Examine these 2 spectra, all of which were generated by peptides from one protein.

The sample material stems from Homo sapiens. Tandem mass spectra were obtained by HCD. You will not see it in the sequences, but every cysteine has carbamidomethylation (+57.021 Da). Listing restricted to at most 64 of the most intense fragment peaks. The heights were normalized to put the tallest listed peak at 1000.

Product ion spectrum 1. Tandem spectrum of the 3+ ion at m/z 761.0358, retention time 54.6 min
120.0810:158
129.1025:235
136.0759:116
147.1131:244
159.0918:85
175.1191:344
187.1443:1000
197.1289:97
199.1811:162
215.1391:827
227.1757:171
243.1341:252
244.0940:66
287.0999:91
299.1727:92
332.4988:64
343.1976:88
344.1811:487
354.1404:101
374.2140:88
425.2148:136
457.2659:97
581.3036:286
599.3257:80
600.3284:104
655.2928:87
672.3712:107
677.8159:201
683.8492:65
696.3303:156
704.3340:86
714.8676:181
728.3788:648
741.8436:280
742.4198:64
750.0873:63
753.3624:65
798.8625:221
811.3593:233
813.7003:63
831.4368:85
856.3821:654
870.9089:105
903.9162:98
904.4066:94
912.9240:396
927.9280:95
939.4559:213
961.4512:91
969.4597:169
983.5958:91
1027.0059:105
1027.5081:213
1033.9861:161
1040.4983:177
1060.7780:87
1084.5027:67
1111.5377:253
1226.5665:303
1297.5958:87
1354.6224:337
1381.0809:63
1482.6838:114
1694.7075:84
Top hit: TLELLDNGAGADATKDDGVYSR
Certainty: high, 99%
Peak annotations: imm. Y = 136.0759 | y1 = 175.1191 | a2 = 187.1443 | b2-H2O = 197.1289 | internal LL-CO = 199.1811 | b2 = 215.1391 | internal LL = 227.1757 | internal LE = 243.1341 | internal GAD = 244.0940 | internal DNG = 287.0999 | b3 = 344.1811 | y3 = 425.2148 | b4 = 457.2659 | y5 = 581.3036 | y13(2+) = 677.8159 | y6 = 696.3303 | y14-H2O(2+) = 704.3340 | y15(2+) = 741.8436 | y16(2+) = 798.8625 | y7 = 811.3593 | y17(2+) = 856.3821 | y18-H2O(2+) = 903.9162 | y18-NH3(2+) = 904.4066 | y18(2+) = 912.9240 | y8 = 939.4559 | y19(2+) = 969.4597 | y20(2+) = 1033.9861 | y9 = 1040.4983 | y10 = 1111.5377 | y11 = 1226.5665 | y12 = 1297.5958 | y13 = 1354.6224 | y15 = 1482.6838

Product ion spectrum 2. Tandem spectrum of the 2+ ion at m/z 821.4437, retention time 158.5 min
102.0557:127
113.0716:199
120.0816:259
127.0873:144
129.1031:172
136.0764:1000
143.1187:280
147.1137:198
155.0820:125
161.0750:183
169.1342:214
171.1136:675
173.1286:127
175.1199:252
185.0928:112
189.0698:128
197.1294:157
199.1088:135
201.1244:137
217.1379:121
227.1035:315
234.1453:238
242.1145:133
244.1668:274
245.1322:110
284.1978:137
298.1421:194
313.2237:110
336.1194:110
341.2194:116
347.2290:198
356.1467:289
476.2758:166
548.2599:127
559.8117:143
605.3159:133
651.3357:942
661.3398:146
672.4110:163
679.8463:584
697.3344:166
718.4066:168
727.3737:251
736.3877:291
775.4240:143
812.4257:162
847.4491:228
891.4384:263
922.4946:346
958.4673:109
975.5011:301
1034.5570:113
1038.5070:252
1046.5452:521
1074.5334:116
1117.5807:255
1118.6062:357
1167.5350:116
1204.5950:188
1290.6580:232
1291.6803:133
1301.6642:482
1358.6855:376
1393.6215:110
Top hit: VALGPSAAQELEELSK
Certainty: high, 99%
Peak annotations: imm. E = 102.0557 | internal GP-CO = 127.0873 | y1-H2O = 129.1031 | a2 = 143.1187 | y1 = 147.1137 | internal GP = 155.0820 | b2 = 171.1136 | internal LS-CO = 173.1286 | internal PS = 185.0928 | internal LS = 201.1244 | y2 = 234.1453 | internal GPS = 242.1145 | b3 = 284.1978 | a4 = 313.2237 | b4 = 341.2194 | y3 = 347.2290 | y4 = 476.2758 | y5 = 605.3159 | y12(2+) = 651.3357 | y13(2+) = 679.8463 | y6 = 718.4066 | y14(2+) = 736.3877 | y7 = 847.4491 | y8-NH3 = 958.4673 | y8 = 975.5011 | y9 = 1046.5452 | y10 = 1117.5807 | y12 = 1301.6642 | y13 = 1358.6855

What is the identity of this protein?
Calcium-activated chloride channel regulator 1 (CLCA1, A8K7I4).

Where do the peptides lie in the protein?
VALGPSAAQELEELSK (435-450), TLELLDNGAGADATKDDGVYSR (639-660).

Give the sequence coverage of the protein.
The protein has 914 residues and they cover 38 of them (4%).